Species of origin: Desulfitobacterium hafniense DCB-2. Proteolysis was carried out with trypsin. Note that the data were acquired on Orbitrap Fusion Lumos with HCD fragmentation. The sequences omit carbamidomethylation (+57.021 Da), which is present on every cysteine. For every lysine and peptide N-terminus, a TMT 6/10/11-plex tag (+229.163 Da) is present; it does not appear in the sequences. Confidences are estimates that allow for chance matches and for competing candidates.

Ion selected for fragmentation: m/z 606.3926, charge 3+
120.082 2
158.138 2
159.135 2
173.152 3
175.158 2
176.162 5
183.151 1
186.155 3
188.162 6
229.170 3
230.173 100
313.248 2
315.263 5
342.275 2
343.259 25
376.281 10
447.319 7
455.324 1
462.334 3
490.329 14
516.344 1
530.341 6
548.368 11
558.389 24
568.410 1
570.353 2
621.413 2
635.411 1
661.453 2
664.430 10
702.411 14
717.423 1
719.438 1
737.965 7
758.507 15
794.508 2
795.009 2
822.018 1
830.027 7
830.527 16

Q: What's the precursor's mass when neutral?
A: 1816.156 Da, which is the difference m/z − 1.00728 multiplied by 3.

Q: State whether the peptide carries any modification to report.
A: No, nothing to report.

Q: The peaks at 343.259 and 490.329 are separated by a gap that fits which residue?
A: Between the peaks lies a gap of 147.070, matching phenylalanine (F), for which the residue mass is 147.068.

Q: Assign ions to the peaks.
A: y1 at 376.28 | y2 at 447.32 | y3 at 548.37 | y4 at 661.45 | y5 at 758.51 | y6++ at 558.39 | y8++ at 664.43 | y9++ at 737.97 | b1 at 343.26 | b2 at 490.33 | b4 at 702.41 | b5++ at 530.34 | b7++ at 635.41 | b6-NH3++ at 570.35 | a1 at 315.26 | a2 at 462.33 | KP internal at 455.32 | KPI internal at 568.41 | FPDK internal at 717.42 | Imm-F at 120.08 | cleaved tag at 230.17

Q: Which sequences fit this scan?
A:
* IFPDKPITAK [near certain, 99%]

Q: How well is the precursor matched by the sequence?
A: +7.1 ppm, based on a calculated m/z of 606.3883.